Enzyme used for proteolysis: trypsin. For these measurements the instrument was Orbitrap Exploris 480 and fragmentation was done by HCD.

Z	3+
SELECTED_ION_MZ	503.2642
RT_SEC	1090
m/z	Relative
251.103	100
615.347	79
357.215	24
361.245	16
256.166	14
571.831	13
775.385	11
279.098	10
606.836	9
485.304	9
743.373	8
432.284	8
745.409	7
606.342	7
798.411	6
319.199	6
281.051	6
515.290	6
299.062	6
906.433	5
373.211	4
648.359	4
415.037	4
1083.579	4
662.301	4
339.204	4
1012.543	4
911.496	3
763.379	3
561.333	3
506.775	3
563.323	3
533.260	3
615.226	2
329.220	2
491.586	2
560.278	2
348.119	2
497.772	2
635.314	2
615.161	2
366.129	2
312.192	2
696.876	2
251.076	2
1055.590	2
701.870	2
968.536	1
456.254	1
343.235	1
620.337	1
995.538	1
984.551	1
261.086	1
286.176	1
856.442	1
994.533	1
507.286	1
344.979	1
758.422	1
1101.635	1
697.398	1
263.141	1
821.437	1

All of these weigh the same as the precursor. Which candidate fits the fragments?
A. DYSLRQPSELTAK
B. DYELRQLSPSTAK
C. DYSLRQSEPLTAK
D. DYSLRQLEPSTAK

A.

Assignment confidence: high, 99%
Fragment annotation: 319.199 -> y3, 432.284 -> y4, 561.333 -> y5, 648.359 -> y6, 745.409 -> y7, 373.211 -> y7 2+, 515.290 -> y9 2+, 571.831 -> y10 2+, 615.347 -> y11 2+, 696.876 -> y12 2+, 279.098 -> b2, 366.129 -> b3, 635.314 -> b5, 763.379 -> b6, 856.442 -> y8-NH3, 1012.543 -> y9-NH3, 506.775 -> y9-NH3 2+, 563.323 -> y10-NH3 2+, 606.342 -> y11-H2O 2+, 606.836 -> y11-NH3 2+, 261.086 -> b2-H2O, 348.119 -> b3-H2O, 251.103 -> a2, 286.176 -> int(LTA)